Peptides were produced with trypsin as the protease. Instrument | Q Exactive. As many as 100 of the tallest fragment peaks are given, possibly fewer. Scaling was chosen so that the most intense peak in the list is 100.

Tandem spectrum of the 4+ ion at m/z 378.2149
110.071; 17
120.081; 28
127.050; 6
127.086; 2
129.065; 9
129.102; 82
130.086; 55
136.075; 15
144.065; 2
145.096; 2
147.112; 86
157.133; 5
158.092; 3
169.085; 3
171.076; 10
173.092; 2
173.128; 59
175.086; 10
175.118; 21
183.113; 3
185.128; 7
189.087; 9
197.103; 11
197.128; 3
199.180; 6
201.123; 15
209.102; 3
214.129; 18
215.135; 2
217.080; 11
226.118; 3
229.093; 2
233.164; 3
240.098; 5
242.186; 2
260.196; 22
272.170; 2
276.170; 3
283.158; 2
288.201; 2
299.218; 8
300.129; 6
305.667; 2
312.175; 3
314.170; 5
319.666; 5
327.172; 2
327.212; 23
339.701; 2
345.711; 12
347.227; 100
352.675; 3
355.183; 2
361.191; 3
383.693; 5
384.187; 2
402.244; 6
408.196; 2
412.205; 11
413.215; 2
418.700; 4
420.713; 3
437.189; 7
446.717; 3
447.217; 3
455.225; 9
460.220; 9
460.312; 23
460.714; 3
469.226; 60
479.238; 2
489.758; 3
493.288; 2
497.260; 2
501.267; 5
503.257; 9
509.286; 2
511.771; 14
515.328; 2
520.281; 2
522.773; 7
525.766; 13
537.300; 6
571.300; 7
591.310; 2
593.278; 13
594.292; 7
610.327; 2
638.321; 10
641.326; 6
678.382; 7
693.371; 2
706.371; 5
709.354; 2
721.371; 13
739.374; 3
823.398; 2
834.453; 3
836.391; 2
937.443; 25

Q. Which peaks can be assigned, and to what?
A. y1 +K 147.112; y2 +L 260.196; y3 +S 347.227; y4 +I 460.312; b2 +TD 217.080; b3++ +K 173.092; b5 +GV 501.267; b6 +H 638.321; b6++ 319.666; b7 +A 709.354; b7++ 355.183; b8++ +G 383.693; b9 +G 823.398; b9++ 412.205; b10 +N 937.443; b10++ 469.226; b11++ +L 525.766; y1-H2O 129.102; y1-NH3 130.086; y2-H2O 242.186; b4-H2O 384.187; b10-H2O++ 460.220; b10-NH3++ 460.714; a2 189.087; a6 610.327; int(AG) 129.065; int(IS-CO) 173.128; int(IS-H2O) 183.113; int(IS) 201.123; int(HA) 209.102; int(GGN) 229.093; int(AGGN) 300.129; imm H 110.071

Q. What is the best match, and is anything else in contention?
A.
* TDKGVHAGGNLISLK, very strong

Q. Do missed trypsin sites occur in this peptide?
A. The sequence shows 1: after K3.

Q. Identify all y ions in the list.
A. y1, y2, y3 and y4.